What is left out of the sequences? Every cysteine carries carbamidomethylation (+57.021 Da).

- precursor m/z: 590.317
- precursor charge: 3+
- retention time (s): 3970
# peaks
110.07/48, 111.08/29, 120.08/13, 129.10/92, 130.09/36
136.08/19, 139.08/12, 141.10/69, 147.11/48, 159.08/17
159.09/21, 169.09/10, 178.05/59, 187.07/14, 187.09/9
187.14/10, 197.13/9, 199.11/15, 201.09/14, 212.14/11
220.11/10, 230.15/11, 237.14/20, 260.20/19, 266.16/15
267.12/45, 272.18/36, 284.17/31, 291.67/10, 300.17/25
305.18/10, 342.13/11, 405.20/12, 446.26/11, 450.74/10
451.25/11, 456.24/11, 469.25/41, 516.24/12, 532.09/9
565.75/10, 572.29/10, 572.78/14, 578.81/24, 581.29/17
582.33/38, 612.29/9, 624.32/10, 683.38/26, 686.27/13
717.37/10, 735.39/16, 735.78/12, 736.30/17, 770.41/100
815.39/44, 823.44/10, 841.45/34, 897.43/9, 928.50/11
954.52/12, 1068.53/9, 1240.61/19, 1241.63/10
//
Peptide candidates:
1. IWTKDGNLASTLGQHK [99%]
Mods: none | Chemical formula: C78H125N23O24 | Theoretical neutral mass: 1767.9268 Da | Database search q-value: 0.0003 | Source protein: F-box-like/WD repeat-containing protein TBL1XR1 (Tbl1xr1, Q8BHJ5) | Taxon: Mus musculus | Neutral mass: 1767.929 Da
Assigned peaks:
ion	m/z
y(1)	147.11
y(2)	284.17
y(4)	469.25
y(5)	582.33
y(5)^2+	291.67
y(6)	683.38
y(7)	770.41
y(8)	841.45
y(9)	954.52
y(12)	1240.61
y(14)^2+	735.39
b(2)	300.17
b(7)	815.39
b(8)	928.50
y(1)-H2O	129.10
y(1)-NH3	130.09
y(2)-H2O	266.16
y(8)-H2O	823.44
b(8)-NH3^2+	456.24
b(10)-H2O	1068.53
a(2)	272.18
internal AS	159.08
internal TK-H2O	212.14
internal TK	230.15
immonium H	110.07
immonium W	159.09

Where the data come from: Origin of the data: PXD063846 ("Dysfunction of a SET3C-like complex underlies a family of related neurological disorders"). Species: Mus musculus. Recorded for this sample: strain: Flp-In T-REx 293; material: cells; genotype: TBLR1 knockout; treatment: bait: wild-type TBLR1-mCherry. Cleavage enzyme: trypsin. Fragmented using HCD.